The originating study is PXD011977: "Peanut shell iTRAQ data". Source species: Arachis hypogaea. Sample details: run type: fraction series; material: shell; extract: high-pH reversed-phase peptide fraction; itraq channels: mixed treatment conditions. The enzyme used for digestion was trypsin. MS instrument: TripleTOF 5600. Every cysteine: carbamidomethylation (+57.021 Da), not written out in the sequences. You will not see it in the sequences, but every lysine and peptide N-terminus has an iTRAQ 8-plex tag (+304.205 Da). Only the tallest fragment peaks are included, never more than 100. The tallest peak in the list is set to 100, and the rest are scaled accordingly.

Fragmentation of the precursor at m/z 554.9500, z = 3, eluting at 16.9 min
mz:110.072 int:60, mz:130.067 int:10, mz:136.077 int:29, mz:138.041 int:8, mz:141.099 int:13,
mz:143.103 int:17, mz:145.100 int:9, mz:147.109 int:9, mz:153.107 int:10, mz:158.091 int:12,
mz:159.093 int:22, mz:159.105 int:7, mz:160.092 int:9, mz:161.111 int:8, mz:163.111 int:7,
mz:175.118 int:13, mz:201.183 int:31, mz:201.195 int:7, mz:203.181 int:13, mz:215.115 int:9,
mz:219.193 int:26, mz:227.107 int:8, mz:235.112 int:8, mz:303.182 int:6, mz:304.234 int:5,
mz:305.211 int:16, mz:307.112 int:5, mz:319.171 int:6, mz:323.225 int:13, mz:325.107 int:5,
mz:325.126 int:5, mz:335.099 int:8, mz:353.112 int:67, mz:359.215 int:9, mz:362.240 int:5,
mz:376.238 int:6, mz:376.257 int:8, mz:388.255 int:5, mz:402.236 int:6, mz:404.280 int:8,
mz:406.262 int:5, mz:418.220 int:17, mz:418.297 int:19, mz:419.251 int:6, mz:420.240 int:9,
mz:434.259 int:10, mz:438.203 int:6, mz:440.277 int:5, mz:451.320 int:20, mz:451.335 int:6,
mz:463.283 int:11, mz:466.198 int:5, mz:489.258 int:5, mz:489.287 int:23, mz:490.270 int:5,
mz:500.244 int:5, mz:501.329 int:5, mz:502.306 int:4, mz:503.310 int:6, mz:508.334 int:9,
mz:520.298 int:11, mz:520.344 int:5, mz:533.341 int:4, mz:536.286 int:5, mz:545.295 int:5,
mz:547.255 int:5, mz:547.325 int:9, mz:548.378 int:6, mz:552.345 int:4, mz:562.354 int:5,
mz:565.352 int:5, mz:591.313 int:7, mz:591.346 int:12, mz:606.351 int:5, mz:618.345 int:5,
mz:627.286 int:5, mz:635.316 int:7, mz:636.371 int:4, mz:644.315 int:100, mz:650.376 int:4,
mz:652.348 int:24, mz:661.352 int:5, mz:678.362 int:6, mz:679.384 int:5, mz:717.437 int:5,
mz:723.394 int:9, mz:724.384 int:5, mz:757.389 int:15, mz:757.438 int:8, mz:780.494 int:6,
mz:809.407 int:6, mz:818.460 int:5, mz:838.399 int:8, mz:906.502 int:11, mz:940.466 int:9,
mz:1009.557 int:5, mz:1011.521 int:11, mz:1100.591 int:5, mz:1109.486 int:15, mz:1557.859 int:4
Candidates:
- ASGASFN[+0.9840]AYGLSGR, probability 95%
Mods: deamidation on N7
Calculated monoisotopic mass: 1661.8316 Da
Backbone bonds with an ion: 11 of 13
Taxon: Arachis hypogaea
Residues the ladder does not order: G10-L11, S12-G13
Matched peaks: 136.077 = imm(Y), 158.091 = y1-NH3, 160.092 = y3++, 175.118 = y1, 215.115 = y2-NH3, 305.211 = whole tag, 319.171 = y3, 463.283 = b2, 489.287 = y5, 520.298 = b3, 591.346 = b4, 635.316 = y6-NH3, 644.315 = y13++, 650.376 = a5, 652.348 = y6, 678.362 = b5, 838.399 = y8, 940.466 = b7, 1011.521 = b8